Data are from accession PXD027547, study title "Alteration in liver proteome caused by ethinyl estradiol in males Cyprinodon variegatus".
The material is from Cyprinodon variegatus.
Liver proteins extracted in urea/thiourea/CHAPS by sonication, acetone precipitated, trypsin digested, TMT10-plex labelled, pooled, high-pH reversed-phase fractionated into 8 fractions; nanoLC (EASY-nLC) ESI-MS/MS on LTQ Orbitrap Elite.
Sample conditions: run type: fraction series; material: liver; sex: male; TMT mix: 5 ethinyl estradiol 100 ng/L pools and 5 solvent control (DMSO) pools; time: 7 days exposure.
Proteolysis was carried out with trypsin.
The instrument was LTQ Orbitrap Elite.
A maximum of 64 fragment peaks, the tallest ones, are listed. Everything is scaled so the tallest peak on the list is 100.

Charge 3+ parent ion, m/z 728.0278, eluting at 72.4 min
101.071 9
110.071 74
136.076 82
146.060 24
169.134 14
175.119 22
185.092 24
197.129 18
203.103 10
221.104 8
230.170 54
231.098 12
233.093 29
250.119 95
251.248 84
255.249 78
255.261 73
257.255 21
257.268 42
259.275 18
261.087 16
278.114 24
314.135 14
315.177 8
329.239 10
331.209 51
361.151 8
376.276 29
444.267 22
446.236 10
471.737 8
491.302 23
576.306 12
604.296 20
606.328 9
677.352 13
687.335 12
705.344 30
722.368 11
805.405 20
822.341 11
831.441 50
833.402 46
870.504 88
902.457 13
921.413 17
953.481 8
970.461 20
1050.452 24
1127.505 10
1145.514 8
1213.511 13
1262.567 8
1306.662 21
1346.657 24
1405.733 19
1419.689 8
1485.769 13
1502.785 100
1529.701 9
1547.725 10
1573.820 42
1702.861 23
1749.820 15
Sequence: NYTTEAPVMSTRPQDDK[TMT6plex]
ID confidence: 0.99
Not ruled out: none
Monoisotopic mass: 2181.0575 Da
Backbone bonds with an ion: 11 of 16
Protein's organism: Cyprinodon variegatus
Neutral mass: 2181.062 Da
Residues the ladder does not order: N1-Y2, M9-R12, P13-Q14
Annotated peaks: 101.07 (Imm-Q), 136.08 (Imm-Y), 230.17 (cleaved tag), 250.12 (a2), 261.09 (b2-NH3), 278.11 (b2), 361.15 (b3-H2O), 376.28 (y1), 491.30 (y2), 606.33 (y3), 831.44 (y5), 902.46 (y14^2+), 1306.66 (y9), 1405.73 (y10), 1485.77 (y11-NH3), 1502.79 (y11), 1573.82 (y12), 1702.86 (y13)